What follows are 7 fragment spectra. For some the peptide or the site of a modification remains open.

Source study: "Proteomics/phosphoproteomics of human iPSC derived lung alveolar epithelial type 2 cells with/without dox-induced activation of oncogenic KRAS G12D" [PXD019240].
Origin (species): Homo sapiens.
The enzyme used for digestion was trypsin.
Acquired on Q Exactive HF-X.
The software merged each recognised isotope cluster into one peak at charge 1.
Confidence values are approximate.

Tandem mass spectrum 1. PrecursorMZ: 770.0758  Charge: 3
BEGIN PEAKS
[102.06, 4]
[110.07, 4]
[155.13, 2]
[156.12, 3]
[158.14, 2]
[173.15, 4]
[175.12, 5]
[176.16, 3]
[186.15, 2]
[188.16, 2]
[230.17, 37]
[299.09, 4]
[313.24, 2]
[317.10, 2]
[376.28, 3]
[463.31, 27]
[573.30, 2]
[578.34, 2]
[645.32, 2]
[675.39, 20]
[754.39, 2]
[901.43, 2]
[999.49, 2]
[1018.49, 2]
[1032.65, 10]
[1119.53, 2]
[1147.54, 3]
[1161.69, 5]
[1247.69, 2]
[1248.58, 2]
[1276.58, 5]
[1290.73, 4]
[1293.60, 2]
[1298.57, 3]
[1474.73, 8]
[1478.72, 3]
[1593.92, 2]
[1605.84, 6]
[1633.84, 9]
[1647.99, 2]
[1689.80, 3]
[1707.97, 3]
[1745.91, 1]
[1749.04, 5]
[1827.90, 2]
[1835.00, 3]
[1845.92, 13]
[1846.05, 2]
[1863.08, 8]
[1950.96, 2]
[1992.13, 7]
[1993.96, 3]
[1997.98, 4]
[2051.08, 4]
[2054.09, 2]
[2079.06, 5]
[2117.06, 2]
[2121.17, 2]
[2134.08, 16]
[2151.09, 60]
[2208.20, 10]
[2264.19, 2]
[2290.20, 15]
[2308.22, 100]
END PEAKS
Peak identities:
y1 +K(+229.16): 376.28
y2 +S: 463.31
y3 +D: 578.34
y4 +P: 675.39
y5 +K(+229.16): 1032.65
y6 +E: 1161.69
y7 +E: 1290.73
b6: 1018.49
b7 +E: 1147.54
b8 +E: 1276.58
b9 +K(+229.16): 1633.84
b11 +PD: 1845.92
b11-H2O: 1827.90
a7: 1119.53
a8: 1248.58
a9: 1605.84
precursor: 2308.22
immonium E: 102.06
cleaved tag: 230.17
Hits:
- (+229.16)-SEENTK(+100.02)EEK(+229.16)PDSK(+229.16) | 85%
Intensity explained: 54% | Cleavages seen: 7 of 12

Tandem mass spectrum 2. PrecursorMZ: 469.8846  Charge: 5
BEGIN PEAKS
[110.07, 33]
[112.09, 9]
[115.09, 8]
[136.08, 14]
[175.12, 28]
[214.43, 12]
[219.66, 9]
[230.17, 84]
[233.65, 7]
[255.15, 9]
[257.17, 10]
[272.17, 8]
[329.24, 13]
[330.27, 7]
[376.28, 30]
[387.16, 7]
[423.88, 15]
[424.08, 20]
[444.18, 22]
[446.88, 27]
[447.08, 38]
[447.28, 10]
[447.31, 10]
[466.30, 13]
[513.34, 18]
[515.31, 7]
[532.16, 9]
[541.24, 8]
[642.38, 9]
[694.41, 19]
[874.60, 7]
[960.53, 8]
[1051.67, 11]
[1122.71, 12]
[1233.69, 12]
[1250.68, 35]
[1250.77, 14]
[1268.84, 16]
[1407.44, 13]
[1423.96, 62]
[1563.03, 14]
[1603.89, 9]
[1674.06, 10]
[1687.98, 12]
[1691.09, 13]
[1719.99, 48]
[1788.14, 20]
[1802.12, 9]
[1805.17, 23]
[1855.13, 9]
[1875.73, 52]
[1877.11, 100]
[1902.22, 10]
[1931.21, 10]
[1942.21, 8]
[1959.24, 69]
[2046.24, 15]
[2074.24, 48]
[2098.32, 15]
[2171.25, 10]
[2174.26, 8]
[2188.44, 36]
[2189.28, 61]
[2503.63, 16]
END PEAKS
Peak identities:
y1 +R: 175.12
y2 +P: 272.17
y8: 1423.96
y11 +PQR: 1805.17
y12 +P: 1902.22
y13 +G: 1959.24
y14^5 +R: 423.88
y15^5 +D: 446.88
b3 +DDR: 387.16
b4 +G: 444.18
b5 +P: 541.24
b12: 1603.89
b14 +LK(+229.16): 2074.24
y2-NH3: 255.15
y9-NH3: 1563.03
y10-NH3: 1691.09
y11-NH3: 1788.14
y13-NH3: 1942.21
y14-NH3: 2098.32
a14: 2046.24
immonium R-NH3: 112.09
cleaved tag: 230.17
y14^5 isotope: 424.08
y15^5 isotope: 447.08
y15^5 2nd isotope: 447.28
Hits:
- DDRGPPQRPK(+229.16)LNLK(+229.16)PR | 90%
Intensity explained: 45% | Cleavages seen: 9 of 15

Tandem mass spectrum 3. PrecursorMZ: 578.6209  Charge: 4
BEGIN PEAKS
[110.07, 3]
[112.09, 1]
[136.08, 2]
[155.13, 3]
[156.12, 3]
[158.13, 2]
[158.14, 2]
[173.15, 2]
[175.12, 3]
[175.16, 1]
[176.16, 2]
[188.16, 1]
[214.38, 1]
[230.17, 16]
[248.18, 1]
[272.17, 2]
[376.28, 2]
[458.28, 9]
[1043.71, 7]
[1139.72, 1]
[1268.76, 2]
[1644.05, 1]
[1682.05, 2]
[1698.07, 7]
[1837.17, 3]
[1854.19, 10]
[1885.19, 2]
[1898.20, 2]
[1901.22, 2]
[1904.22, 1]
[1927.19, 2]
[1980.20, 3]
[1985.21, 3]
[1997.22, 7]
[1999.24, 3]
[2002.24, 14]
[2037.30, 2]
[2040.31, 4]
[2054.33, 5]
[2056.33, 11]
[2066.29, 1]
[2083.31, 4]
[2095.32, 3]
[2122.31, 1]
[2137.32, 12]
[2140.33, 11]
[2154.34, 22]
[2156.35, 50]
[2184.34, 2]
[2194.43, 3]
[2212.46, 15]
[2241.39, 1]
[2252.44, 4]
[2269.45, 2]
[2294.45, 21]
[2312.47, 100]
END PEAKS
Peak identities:
y1 +R: 175.12
y2 +P: 272.17
y5 +GK(+229.16)K(+229.16): 1043.71
y8 +NK(+229.16)E: 1644.05
y10 +PL: 1854.19
b1 +(+229.16)-K(+100.02): 458.28
b5: 1139.72
b6 +E: 1268.76
b9 +GK(+229.16)K(+229.16): 2040.31
y10-NH3: 1837.17
immonium R-NH3: 112.09
cleaved tag: 230.17
Hits:
- (+229.16)-K(+100.02)PLNK(+229.16)EGK(+229.16)K(+229.16)PR | 40%

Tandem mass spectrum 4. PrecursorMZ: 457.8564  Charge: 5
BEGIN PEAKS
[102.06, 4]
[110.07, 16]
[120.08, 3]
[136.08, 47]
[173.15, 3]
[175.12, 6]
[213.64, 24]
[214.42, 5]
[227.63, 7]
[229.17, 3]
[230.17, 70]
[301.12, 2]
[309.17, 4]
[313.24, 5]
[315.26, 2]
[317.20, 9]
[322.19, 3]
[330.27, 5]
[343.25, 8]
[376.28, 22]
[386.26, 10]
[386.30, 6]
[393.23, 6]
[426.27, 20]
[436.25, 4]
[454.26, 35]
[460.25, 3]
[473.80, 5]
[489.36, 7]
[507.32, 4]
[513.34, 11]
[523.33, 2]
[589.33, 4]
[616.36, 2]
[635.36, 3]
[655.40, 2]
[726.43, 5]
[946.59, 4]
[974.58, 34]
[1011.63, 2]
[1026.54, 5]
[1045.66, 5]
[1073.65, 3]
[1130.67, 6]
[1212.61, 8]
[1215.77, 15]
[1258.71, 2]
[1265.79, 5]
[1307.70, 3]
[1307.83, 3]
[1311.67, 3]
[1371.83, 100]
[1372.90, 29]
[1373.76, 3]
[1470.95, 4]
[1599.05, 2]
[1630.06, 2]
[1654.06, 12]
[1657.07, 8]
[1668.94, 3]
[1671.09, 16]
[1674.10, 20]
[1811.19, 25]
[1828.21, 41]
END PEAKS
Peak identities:
y1 +K(+229.16): 376.28
y2 +I: 489.36
y7: 1026.54
y9 +GE: 1212.61
y10 +V: 1311.67
y11 +K(+229.16): 1668.94
b1 +(+229.16)-S: 317.20
b2 +H: 454.26
b2++: 227.63
b3++ +Y: 309.17
b4 +K(+229.16): 974.58
b5 +V: 1073.65
b6 +G: 1130.67
b8 +EN: 1373.76
b2-H2O: 436.25
a3: 589.33
a4: 946.59
a5: 1045.66
GEN internal: 301.12
immonium E: 102.06
immonium H: 110.07
immonium Y: 136.08
cleaved tag: 230.17
Hits:
- (+229.16)-SHYK(+229.16)VGENADSQIK(+229.16) + a sodium ion in place of a proton (+21.982 Da) (site open) | 90%

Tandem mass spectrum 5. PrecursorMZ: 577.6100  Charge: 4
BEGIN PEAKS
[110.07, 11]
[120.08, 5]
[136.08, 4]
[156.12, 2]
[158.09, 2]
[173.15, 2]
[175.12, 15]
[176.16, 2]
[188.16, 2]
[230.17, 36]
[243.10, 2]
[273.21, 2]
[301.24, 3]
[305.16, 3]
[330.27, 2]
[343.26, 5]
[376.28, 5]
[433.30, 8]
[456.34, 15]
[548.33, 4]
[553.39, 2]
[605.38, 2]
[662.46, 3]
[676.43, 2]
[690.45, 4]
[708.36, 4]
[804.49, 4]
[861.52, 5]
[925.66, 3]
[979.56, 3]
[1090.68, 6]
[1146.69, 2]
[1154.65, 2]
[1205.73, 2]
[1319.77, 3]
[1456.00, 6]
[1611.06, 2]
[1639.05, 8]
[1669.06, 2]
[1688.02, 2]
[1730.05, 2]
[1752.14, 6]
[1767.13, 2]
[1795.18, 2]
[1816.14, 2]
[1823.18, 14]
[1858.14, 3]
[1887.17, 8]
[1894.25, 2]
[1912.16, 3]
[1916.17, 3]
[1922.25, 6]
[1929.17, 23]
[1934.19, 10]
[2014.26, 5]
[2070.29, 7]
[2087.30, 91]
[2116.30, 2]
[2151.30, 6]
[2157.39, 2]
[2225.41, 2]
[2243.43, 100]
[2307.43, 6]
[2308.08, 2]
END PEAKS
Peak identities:
y1 +R: 175.12
y5: 605.38
b4: 925.66
b10: 1816.14
b11 +A: 1887.17
y1-NH3: 158.09
y2-NH3: 305.16
y11-H2O++: 861.52
b9-CH4SO: 1639.05
b10-CH4SO: 1752.14
b11-CH4SO: 1823.18
b12-CH4SO: 1922.25
b13-NH3: 2116.30
a1: 330.27
precursor: 2307.43
immonium F: 120.08
cleaved tag: 230.17
Hits:
- (+229.16)-KPLK(+229.16)SGM(+15.99)K(+229.16)ELAVFR | 45%
- K(+229.16)PLK(+229.16)SGM(+15.99)K(+229.16)ELAVFR | 20%
Same sequence; the site is what is uncertain.

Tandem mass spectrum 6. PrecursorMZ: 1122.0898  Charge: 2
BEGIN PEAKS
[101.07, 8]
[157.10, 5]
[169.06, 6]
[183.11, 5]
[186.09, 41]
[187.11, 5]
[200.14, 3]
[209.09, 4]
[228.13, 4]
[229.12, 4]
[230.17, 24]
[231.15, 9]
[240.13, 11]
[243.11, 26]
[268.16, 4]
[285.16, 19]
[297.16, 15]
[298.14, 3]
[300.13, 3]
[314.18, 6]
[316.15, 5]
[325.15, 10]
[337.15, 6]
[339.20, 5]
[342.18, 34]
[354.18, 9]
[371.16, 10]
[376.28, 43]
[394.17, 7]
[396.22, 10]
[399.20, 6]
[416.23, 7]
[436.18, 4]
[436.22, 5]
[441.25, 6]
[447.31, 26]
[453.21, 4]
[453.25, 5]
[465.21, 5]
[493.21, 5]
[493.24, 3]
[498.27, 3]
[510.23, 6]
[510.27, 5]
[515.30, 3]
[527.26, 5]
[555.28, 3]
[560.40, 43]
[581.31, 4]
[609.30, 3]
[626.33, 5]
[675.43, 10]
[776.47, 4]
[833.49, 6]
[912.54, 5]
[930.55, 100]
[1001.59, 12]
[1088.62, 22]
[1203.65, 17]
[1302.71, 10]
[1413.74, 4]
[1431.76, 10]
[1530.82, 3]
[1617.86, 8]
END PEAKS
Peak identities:
y1 +K(+229.16): 376.28
y2 +A: 447.31
y3 +L: 560.40
y4 +D: 675.43
y5 +T: 776.47
y6 +G: 833.49
y7 +P: 930.55
y8 +A: 1001.59
y9 +S: 1088.62
y10 +D: 1203.65
y11 +V: 1302.71
y12 +E: 1431.76
y13 +V: 1530.82
y14 +S: 1617.86
b2 +GQ: 186.09
b3 +V: 285.16
b4 +G: 342.18
b5 +G: 399.20
b6 +Q: 527.26
b7 +V: 626.33
y7-H2O: 912.54
y12-H2O: 1413.74
b2-NH3: 169.06
b4-NH3: 325.15
b6-NH3: 510.23
b7-NH3: 609.30
a4: 314.18
VG internal: 157.10
VS internal: 187.11
QV-CO internal: 200.14
QV internal: 228.13
VE internal: 229.12
GGQ internal: 243.11
SVE-H2O internal: 298.14
SVE internal: 316.15
DSAP internal: 371.16
PGTDLA internal: 555.28
immonium Q: 101.07
cleaved tag: 230.17
Hits:
- GQVGGQVSVEVDSAPGTDLAK(+229.16) | 99%
Intensity explained: 79% | Cleavages seen: 19 of 20

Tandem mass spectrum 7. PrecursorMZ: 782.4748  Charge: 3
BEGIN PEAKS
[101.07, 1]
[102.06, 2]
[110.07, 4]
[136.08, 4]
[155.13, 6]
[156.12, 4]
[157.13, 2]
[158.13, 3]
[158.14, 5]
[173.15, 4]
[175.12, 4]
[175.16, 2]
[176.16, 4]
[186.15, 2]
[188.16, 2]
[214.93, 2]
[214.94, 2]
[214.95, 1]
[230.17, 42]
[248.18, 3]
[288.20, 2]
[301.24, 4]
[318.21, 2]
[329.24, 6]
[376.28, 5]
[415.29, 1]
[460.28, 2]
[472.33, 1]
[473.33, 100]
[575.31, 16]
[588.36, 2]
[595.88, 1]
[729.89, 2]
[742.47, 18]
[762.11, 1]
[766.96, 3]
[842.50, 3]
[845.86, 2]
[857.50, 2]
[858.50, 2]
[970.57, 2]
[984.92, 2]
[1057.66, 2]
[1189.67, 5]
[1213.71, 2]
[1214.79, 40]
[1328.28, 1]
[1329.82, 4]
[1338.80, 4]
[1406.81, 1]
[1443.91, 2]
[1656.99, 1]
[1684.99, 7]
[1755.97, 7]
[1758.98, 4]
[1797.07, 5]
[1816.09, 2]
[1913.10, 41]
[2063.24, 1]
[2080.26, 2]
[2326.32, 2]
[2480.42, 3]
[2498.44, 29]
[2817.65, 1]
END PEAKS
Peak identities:
y1 +K(+229.16): 376.28
b1 +(+229.16)-V: 329.24
b2 +M: 460.28
b3 +D: 575.31
b6 +QK(+229.16)E: 1189.67
b8++ +HK(+229.16): 842.50
b9 +L: 1797.07
y2-H2O: 415.29
a1: 301.24
immonium Q: 101.07
immonium E: 102.06
immonium H: 110.07
cleaved tag: 230.17
Hits:
- (+229.16)-VMDQK(+229.16)EHK(+229.16)LNGK(+229.16) picked at isotope +2 | 85%
Intensity explained: 22% | Cleavages seen: 7 of 11